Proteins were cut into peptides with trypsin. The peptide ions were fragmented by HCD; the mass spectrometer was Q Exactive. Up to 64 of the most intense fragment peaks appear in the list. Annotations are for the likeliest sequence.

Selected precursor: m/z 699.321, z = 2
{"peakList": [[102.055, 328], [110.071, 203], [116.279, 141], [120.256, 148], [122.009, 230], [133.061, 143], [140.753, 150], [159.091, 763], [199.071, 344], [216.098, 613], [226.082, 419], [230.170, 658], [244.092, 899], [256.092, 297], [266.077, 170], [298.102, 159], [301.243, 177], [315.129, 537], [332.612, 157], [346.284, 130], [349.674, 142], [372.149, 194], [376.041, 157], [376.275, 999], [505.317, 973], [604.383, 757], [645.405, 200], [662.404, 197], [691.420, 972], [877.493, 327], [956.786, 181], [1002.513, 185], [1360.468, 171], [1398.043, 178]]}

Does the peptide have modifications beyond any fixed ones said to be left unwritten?
Yes; methylthio (MMTS) blocking on C5 and a TMT 6/10/11-plex tag on K10.

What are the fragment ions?
y1 (376.275) | y2 (505.317) | y3 (604.383) | y4 (691.420) | y5 (877.493) | b2 (244.092) | b3 (315.129) | b4 (372.149) | b2-H2O (226.082) | b3-NH3 (298.102) | a2 (216.098) | E immonium (102.055) | W immonium (159.091) | intact tag (230.170)

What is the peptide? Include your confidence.
NEAGC(mmts)WSVEK(tmt) - 0.99

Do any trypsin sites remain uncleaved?
Missed cleavages: none.